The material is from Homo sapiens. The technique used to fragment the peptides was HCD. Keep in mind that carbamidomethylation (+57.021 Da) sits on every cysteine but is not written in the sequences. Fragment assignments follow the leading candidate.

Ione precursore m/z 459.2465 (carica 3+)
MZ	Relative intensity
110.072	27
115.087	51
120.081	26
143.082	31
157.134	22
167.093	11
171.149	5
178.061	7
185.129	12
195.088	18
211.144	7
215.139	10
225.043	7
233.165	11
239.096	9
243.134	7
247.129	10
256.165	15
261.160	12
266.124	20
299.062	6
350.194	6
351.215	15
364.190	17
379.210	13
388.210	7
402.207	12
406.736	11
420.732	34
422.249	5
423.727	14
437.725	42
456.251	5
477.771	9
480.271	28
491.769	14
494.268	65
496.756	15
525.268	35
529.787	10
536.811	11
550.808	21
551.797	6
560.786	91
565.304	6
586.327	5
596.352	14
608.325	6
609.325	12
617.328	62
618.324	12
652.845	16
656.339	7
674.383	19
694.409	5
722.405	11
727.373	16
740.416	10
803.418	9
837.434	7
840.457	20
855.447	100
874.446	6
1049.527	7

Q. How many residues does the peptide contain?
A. A total of 13 residues.

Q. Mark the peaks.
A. 247.129 is y2+ +LD | 855.447 is y7+ | 496.756 is y8++ +H | 1049.527 is y9+ +G | 525.268 is y9++ | 560.786 is y10++ +A | 617.328 is y11++ +L | 652.845 is y12++ +A | 143.082 is b2+ +AA | 256.165 is b3+ +L | 491.769 is b10++ | 565.304 is b11++ +F | 837.434 is y7-H2O+ | 608.325 is y11-H2O++ | 379.210 is b8-NH3++ | 115.087 is a2+ | 157.134 is int(AL-CO) | 167.093 is int(GH-CO) | 185.129 is int(AL) | 195.088 is int(GH) | 233.165 is int(FL-CO) | 261.160 is int(FL) | 266.124 is int(AGH) | 609.325 is int(PRAHF) | 722.405 is int(PRAHFL) | 110.072 is immonium H | 120.081 is immonium F

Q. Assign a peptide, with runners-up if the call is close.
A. AALAGHPRAHFLD 0.99

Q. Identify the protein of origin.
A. Platelet-activating factor acetylhydrolase IB subunit alpha1 (PAFAH1B3, Q15102), residues 161 to 173.

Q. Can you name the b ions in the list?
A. b2, b3, b10 and b11.

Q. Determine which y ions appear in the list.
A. y2, y7, y8, y9, y10, y11 and y12.